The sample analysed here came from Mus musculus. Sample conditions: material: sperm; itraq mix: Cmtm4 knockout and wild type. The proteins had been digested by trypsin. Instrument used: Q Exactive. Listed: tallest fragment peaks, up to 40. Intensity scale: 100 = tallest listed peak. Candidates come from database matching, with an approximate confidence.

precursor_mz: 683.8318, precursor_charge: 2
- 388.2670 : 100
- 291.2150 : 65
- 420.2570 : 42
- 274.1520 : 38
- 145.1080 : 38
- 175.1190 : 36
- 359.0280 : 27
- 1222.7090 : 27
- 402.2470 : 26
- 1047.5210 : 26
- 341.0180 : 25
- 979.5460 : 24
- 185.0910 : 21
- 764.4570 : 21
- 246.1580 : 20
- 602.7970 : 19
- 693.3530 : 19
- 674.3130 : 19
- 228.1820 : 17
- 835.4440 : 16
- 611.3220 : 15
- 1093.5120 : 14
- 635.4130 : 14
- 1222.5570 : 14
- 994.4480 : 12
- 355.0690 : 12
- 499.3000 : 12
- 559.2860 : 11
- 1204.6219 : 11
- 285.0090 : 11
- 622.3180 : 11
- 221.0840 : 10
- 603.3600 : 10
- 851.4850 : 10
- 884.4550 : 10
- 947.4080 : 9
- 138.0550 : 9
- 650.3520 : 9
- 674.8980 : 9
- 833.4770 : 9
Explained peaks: 291.2150 -> y1+, 420.2570 -> y2+, 622.3180 -> y4+, 693.3530 -> y5+, 994.4480 -> y8+, 1093.5120 -> y9+, 274.1520 -> b1+, 559.2860 -> b4+, 674.3130 -> b5+, 947.4080 -> b8+, 246.1580 -> a1+, 402.2470 -> a3+, 145.1080 -> whole tag
Peptide call: (itraq4)-EVGEDASDEK(itraq4) - confident, 99%
Formula: C50[13C]6H91N13[15N]2O24; Monoisotopic mass: 1365.6503 Da; Precursor mass error: -0.9 ppm; Explained intensity: 38%; Backbone bonds with an ion: 7 of 9; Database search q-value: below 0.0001; Taxon: Mus musculus; Measured neutral mass: 1365.649 Da